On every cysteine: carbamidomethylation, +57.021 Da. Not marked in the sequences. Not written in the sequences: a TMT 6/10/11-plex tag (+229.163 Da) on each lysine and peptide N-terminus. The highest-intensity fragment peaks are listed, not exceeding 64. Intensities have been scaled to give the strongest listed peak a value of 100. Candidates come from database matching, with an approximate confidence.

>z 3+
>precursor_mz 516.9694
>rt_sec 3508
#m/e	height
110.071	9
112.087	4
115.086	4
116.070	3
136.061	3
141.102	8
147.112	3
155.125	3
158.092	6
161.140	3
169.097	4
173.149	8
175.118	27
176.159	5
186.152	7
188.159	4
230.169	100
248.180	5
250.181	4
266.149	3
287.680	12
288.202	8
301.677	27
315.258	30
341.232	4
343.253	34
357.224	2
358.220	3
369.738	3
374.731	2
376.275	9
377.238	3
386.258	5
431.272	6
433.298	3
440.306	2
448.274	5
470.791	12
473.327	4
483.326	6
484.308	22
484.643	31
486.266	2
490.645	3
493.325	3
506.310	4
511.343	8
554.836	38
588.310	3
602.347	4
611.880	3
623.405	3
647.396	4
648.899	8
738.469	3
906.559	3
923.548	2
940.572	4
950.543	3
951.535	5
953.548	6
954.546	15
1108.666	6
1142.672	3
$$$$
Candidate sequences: {"IPAPKES[Phospho]LR": "99%"}
Modified residues: phosphorylation on S7; Formula: C61[13C]8H120N15[15N]2O20P; Monoisotopic mass: 1547.8842 Da; Error: +1.4 ppm; Backbone bonds with an ion: 6 of 8; Taxon: Homo sapiens
Fragment ions:
  230.17 tag ion
  554.84 y8-H3PO4++
  343.25 b1
  484.64 parent-H3PO4+++ M+1
  315.26 a1
  175.12 y1
  484.31 parent-H3PO4+++
  470.79 y6-H3PO4++
  288.20 y2
  511.34 b3
  1108.67 y8-H3PO4
  158.09 y1-NH3
  483.33 b5++
  940.57 y6-H3PO4
  506.31 y7-H3PO4++
  112.09 Imm-R-NH3
  266.15 internal PAP
  623.41 internal PAPK
  357.22 y3-H3PO4
  440.31 b2
  486.27 y4-H3PO4

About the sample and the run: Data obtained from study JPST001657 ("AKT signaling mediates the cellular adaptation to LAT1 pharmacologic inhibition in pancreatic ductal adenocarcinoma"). Sample origin: Homo sapiens. The digesting enzyme was trypsin. Data acquired on Q Exactive.